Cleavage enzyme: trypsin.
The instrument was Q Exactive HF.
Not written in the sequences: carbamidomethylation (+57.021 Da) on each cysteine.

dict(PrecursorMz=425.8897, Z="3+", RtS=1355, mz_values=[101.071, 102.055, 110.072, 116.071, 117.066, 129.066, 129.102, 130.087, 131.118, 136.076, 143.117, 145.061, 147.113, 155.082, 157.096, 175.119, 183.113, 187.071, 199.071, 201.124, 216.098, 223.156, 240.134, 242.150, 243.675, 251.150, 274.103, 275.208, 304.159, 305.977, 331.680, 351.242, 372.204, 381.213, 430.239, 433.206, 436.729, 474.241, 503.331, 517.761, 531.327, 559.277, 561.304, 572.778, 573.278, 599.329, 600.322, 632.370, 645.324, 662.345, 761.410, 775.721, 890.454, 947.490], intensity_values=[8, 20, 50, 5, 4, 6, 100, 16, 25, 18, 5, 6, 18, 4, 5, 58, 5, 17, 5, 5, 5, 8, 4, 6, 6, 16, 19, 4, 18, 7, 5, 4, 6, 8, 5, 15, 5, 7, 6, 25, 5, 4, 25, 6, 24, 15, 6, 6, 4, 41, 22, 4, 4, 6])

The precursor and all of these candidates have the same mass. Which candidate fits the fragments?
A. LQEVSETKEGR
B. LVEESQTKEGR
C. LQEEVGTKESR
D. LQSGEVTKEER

The answer is D. Matched b and y ion counts: 3 for A, 1 for B, 3 for C and 13 for D.

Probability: 99%
Identified fragments: 175.119: y1, 304.159: y2, 433.206: y3, 561.304: y4, 662.345: y5, 331.680: y5^2+, 761.410: y6, 381.213: y6^2+, 890.454: y7, 947.490: y8, 474.241: y8^2+, 517.761: y9^2+, 242.150: b2, 645.324: y5-NH3, 372.204: y6-H2O^2+, 436.729: y7-H2O^2+, 572.778: y10-H2O^2+, 573.278: y10-NH3^2+, 274.103: internal-SGE, 101.071: Q immonium, 102.055: E immonium